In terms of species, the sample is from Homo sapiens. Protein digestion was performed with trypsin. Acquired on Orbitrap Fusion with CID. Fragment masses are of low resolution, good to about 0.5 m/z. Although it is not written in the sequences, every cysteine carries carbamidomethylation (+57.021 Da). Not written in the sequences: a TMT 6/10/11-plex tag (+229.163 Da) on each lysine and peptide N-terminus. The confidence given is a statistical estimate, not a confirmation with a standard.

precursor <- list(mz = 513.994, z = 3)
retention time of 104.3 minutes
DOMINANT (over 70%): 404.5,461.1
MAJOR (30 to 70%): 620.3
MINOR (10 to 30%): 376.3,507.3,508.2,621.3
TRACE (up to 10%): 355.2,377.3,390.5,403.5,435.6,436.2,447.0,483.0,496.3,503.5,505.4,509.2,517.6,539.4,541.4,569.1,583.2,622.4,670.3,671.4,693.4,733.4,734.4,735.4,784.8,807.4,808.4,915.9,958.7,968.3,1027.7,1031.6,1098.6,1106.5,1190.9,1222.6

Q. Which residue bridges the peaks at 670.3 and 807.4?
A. Gap: 137.1 | Match: histidine (H) | Residue mass: 137.1

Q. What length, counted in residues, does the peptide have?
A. It has 9 residues.

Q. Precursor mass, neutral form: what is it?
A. The neutral mass is 1538.960 Da, from (m/z − 1.00728) × 3.

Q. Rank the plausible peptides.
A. IVVEHIIMK
Certainty: firm, 99%

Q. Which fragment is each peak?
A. 376.3 (y1); 507.3 (y2); 620.3 (y3); 733.4 (y4); 436.2 (y5^2); 1098.6 (y7); 670.3 (b4); 807.4 (b5); 404.5 (b5^2); 461.1 (b6^2); 517.6 (b7^2); 583.2 (b8^2); 377.3 (y1 M+1)

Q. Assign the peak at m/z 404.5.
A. mz=404.5; ion=b5^2; description=the first 5 residues (IVVEH), charge 2+

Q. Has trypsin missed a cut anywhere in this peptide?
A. No.

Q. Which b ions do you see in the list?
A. b4, b5, b6, b7 and b8.

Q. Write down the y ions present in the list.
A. y1, y2, y3, y4, y5 and y7.